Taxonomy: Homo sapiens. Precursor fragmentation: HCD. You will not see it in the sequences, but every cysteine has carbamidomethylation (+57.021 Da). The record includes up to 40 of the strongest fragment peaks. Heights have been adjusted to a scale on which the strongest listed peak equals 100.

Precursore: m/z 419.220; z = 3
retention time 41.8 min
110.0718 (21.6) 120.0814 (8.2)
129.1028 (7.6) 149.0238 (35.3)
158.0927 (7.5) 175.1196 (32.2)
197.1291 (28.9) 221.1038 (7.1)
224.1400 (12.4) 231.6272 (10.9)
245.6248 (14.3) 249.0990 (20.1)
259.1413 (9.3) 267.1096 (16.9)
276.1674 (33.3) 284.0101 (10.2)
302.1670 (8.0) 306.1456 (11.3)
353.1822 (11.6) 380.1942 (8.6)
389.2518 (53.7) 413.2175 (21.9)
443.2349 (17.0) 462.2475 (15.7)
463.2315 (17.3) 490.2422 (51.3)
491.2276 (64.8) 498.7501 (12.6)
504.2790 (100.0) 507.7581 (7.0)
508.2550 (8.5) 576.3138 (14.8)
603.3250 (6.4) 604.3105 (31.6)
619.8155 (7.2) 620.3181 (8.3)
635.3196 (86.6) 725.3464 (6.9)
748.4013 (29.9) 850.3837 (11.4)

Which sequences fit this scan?
QLEHIMDLTR - 0.99

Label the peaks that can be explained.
{"175.12": "y1 +R", "276.17": "y2 +T", "389.25": "y3 +L", "504.28": "y4 +D", "635.32": "y5 +M", "748.40": "y6 +I", "443.23": "y7^2 +H", "507.76": "y8^2 +E", "508.26": "b4", "158.09": "y1-NH3", "259.14": "y2-NH3", "498.75": "y8-H2O^2", "224.14": "b2-H2O", "353.18": "b3-H2O", "490.24": "b4-H2O", "491.23": "b4-NH3", "245.62": "b4-H2O^2", "603.33": "b5-H2O", "604.31": "b5-NH3", "302.17": "b5-H2O^2", "850.38": "b7-NH3", "413.22": "prec-H2O^3", "249.10": "int(EH-H2O)", "267.11": "int(EH)", "380.19": "int(LEH)", "110.07": "imm(H)"}